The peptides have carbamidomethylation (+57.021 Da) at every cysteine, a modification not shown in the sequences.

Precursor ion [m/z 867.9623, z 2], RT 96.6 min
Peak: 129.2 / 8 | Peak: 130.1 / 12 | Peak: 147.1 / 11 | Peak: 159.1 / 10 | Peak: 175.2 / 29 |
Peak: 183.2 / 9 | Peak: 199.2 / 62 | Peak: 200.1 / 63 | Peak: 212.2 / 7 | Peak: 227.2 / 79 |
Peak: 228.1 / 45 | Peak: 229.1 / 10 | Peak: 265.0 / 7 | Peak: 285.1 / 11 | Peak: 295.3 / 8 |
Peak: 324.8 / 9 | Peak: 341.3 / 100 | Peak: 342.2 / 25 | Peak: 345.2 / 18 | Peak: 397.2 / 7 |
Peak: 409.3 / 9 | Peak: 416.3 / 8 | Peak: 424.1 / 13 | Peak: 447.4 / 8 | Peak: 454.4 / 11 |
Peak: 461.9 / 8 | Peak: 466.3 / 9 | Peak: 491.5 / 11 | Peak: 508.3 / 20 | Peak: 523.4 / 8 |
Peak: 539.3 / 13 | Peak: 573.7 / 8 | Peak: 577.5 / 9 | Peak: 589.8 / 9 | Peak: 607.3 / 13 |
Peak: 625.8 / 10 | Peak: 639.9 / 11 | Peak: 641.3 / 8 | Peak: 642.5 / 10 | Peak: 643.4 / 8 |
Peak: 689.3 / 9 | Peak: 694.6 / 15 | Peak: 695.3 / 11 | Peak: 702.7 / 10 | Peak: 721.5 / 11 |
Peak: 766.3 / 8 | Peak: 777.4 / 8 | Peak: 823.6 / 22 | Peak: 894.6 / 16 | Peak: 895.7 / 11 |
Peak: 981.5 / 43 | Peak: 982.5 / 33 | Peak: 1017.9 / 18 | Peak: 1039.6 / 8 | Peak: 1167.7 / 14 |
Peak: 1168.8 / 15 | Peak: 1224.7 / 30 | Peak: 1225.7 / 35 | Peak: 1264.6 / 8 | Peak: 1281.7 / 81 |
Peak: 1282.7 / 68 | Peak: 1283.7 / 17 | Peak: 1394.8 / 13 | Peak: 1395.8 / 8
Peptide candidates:
1. IINIGGWSAESVYGIR | 0.99
Modifications: none; Calculated monoisotopic mass: 1733.9101 Da; Precursor mass error: -0.0 ppm; Bond coverage: 13 of 15; Protein match: WSC domain-containing protein (FOXG_13095, A0A0J9WSF2); Location: 464-479; Species: Fusarium oxysporum; Neutral mass: 1733.910 Da
Assignments:
Peak: 129.2 / 8 "unassigned" | Peak: 130.1 / 12 "unassigned" | Peak: 147.1 / 11 "unassigned" | Peak: 159.1 / 10 "Imm-W" | Peak: 175.2 / 29 "y1" |
Peak: 183.2 / 9 "unassigned" | Peak: 199.2 / 62 "a2" | Peak: 200.1 / 63 "unassigned" | Peak: 212.2 / 7 "unassigned" | Peak: 227.2 / 79 "b2" |
Peak: 228.1 / 45 "unassigned" | Peak: 229.1 / 10 "unassigned" | Peak: 265.0 / 7 "unassigned" | Peak: 285.1 / 11 "unassigned" | Peak: 295.3 / 8 "unassigned" |
Peak: 324.8 / 9 "unassigned" | Peak: 341.3 / 100 "b3" | Peak: 342.2 / 25 "unassigned" | Peak: 345.2 / 18 "y3" | Peak: 397.2 / 7 "unassigned" |
Peak: 409.3 / 9 "unassigned" | Peak: 416.3 / 8 "unassigned" | Peak: 424.1 / 13 "unassigned" | Peak: 447.4 / 8 "unassigned" | Peak: 454.4 / 11 "b4" |
Peak: 461.9 / 8 "unassigned" | Peak: 466.3 / 9 "unassigned" | Peak: 491.5 / 11 "y9(2+)" | Peak: 508.3 / 20 "y4" | Peak: 523.4 / 8 "unassigned" |
Peak: 539.3 / 13 "unassigned" | Peak: 573.7 / 8 "unassigned" | Peak: 577.5 / 9 "unassigned" | Peak: 589.8 / 9 "unassigned" | Peak: 607.3 / 13 "y5" |
Peak: 625.8 / 10 "unassigned" | Peak: 639.9 / 11 "unassigned" | Peak: 641.3 / 8 "y12(2+)" | Peak: 642.5 / 10 "unassigned" | Peak: 643.4 / 8 "unassigned" |
Peak: 689.3 / 9 "unassigned" | Peak: 694.6 / 15 "y6" | Peak: 695.3 / 11 "unassigned" | Peak: 702.7 / 10 "unassigned" | Peak: 721.5 / 11 "unassigned" |
Peak: 766.3 / 8 "unassigned" | Peak: 777.4 / 8 "unassigned" | Peak: 823.6 / 22 "y7" | Peak: 894.6 / 16 "y8" | Peak: 895.7 / 11 "y8 isotope" |
Peak: 981.5 / 43 "y9" | Peak: 982.5 / 33 "y9 isotope" | Peak: 1017.9 / 18 "unassigned" | Peak: 1039.6 / 8 "unassigned" | Peak: 1167.7 / 14 "y10" |
Peak: 1168.8 / 15 "unassigned" | Peak: 1224.7 / 30 "y11" | Peak: 1225.7 / 35 "unassigned" | Peak: 1264.6 / 8 "y12-NH3" | Peak: 1281.7 / 81 "y12" |
Peak: 1282.7 / 68 "y12 isotope" | Peak: 1283.7 / 17 "unassigned" | Peak: 1394.8 / 13 "y13" | Peak: 1395.8 / 8 "y13 isotope"

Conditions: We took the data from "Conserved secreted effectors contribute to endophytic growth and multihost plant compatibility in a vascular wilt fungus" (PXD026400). The sample derives from Fusarium oxysporum f. sp. lycopersici 4287. Experimental condition: strain: 4287; extract: secreted proteins, 3 kDa cutoff concentrate, in-gel trypsin digest. Proteolysis: trypsin. The data come from LTQ Orbitrap Elite. Fragment m/z values are accurate only to about 0.5.